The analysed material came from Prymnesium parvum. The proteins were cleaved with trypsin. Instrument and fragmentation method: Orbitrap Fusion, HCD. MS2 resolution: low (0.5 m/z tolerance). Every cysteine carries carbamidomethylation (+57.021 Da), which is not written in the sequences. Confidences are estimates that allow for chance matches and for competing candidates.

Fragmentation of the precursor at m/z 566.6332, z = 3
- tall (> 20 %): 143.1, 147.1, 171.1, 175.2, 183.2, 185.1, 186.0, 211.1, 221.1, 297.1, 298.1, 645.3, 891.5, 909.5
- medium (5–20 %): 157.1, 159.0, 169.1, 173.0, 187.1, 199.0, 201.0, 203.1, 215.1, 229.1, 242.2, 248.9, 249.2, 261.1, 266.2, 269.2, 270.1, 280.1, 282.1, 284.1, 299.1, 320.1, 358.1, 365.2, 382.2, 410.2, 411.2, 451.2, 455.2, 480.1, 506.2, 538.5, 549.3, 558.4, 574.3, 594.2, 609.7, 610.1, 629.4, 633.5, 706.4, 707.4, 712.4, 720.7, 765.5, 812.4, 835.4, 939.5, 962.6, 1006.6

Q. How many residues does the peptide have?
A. The peptide has 16 residues.

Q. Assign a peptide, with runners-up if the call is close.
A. (pyro)-QGQLAAAHELVAELHK, 0.99

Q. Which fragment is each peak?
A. 297.1 (b(3)), 645.3 (y(12)^2), 147.1 (y(1)), 280.1 (b(3)-NH3), 410.2 (b(4)), 169.1 (b(2)), 284.1 (y(2)), 382.2 (a(4)), 538.5 (y(9)^2), 574.3 (y(10)^2), 269.2 (a(3)), 266.2 (y(2)-H2O), 765.5 (y(14)^2)